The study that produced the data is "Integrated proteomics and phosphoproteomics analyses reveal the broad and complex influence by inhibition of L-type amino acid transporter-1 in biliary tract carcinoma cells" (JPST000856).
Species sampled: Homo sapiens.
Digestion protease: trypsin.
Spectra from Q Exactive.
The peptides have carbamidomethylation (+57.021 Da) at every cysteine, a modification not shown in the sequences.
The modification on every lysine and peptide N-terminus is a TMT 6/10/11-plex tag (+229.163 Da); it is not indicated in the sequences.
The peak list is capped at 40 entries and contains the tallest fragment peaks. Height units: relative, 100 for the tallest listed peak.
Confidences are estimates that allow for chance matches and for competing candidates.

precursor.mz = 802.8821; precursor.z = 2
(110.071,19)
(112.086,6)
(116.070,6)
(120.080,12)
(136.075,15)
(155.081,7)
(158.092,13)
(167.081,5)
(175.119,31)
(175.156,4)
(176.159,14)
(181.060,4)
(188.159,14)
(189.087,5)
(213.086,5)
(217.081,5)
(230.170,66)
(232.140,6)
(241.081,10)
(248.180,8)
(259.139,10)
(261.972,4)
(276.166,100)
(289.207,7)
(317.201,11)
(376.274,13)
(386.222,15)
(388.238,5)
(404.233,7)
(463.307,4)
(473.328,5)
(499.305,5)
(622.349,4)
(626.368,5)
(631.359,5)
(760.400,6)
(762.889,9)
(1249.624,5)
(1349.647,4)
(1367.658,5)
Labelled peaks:
m/z 175.119: y1 +R
m/z 317.201: b1 +S
m/z 404.233: b2 +S
m/z 631.359: b4 +IN
m/z 760.400: b5 +E
m/z 1249.624: b9
m/z 158.092: y1-17
m/z 386.222: b2-18
m/z 499.305: b3-18
m/z 289.207: a1
m/z 112.086: imm R-17
m/z 120.080: imm F
m/z 230.170: whole tag
Shortlist: {"SSINEQFVDT[+79.9663]R": 0.65, "SS[+79.9663]INEQFVDTR": 0.30}
Species: Homo sapiens
Neutral mass: 1603.750 Da